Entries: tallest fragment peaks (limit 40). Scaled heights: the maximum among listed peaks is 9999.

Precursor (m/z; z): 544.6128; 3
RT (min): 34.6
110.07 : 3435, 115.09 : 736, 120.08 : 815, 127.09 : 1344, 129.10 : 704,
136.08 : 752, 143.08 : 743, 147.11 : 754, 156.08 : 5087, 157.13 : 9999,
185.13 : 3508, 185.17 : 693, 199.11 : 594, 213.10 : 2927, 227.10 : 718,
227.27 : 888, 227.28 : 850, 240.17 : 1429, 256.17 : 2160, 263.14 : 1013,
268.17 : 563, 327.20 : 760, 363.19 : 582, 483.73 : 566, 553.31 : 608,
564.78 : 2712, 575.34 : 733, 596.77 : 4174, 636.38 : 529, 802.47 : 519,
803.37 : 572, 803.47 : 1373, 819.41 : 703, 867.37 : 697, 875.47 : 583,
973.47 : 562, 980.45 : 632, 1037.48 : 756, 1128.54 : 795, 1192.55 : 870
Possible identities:
  AIAAIPEM[Oxidation]HELNIGH, 0.50
  AIAALPEM[Oxidation]HELNIGH, 0.50
Neutral mass: 1630.817 Da
Fragment assignments (top candidate): {"imm(H)": 110.07, "internal AA-CO": 115.09, "internal AA": 143.08, "y1": 156.08, "a2": 157.13, "b2": 185.13, "internal PE-CO": 199.11, "y2": 213.10, "internal PE": 227.10, "b3": 256.17, "b4": 327.20, "y8 2+": 483.73, "y5": 553.31, "y10-CH4SO 2+": 564.78, "y10 2+": 596.77, "y7": 819.41, "y10-CH4SO": 1128.54, "y10": 1192.55}

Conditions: Peptides were produced with trypsin as the protease. Fragmentation was carried out by HCD.